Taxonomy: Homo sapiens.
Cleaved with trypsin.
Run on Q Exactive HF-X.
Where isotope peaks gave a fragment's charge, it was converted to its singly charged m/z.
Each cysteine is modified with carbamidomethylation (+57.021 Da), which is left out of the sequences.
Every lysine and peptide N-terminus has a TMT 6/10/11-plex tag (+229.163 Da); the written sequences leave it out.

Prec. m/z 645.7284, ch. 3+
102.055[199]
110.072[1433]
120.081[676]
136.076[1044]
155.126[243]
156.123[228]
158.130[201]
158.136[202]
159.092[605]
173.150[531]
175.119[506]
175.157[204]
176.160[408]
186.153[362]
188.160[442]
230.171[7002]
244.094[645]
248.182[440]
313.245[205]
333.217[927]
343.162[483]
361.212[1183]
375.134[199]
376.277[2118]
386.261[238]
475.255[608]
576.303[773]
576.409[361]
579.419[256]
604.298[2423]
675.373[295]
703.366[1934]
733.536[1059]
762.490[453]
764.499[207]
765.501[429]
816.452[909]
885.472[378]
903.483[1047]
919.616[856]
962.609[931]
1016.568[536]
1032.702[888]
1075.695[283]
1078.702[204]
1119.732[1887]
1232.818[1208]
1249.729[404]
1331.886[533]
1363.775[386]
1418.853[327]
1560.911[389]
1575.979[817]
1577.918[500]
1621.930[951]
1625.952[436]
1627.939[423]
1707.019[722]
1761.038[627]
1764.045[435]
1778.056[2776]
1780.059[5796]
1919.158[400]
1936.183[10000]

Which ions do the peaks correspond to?
m/z 376.277: y1
m/z 733.536: y2
m/z 919.616: y3
m/z 1032.702: y4
m/z 1119.732: y5
m/z 1232.818: y6
m/z 1331.886: y7
m/z 361.212: b1
m/z 475.255: b2
m/z 604.298: b3
m/z 703.366: b4
m/z 816.452: b5
m/z 903.483: b6
m/z 1016.568: b7
m/z 885.472: b6-H2O
m/z 333.217: a1
m/z 576.303: a3
m/z 675.373: a4
m/z 343.162: internal-NEV
m/z 102.055: imm. E
m/z 159.092: imm. W
m/z 230.171: intact tag

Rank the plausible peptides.
#1 MNEVISLWKK 99%